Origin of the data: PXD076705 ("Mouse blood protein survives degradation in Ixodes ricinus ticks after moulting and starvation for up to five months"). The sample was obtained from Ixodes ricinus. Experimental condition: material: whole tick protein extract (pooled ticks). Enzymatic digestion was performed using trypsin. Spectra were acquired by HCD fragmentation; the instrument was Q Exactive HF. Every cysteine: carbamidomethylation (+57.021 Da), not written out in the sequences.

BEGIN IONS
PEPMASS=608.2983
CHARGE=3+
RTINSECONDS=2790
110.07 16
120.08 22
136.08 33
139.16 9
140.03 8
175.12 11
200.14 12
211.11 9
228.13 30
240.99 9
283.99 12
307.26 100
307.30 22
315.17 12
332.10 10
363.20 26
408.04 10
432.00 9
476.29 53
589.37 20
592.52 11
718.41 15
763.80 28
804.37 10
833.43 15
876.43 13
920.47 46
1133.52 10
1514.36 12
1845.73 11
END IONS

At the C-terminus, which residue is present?
Arginine, symbol R.

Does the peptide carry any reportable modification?
Negative.

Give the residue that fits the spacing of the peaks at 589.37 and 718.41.
The gap amounts to 129.04; the matching residue is glutamate (E) at residue mass 129.04.

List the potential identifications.
NSIGPDGYVSDEIITSR (0.95)

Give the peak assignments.
y1+ 175.12 | y3+ 363.20 | y4+ 476.29 | y5+ 589.37 | y6+ 718.41 | y7+ 833.43 | y8+ 920.47 | b3+ 315.17 | immonium Y 136.08

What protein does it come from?
Putative aminopeptidase (A0A131XPI3), residues 251 to 267 (not unique: other genes encoding it, 1).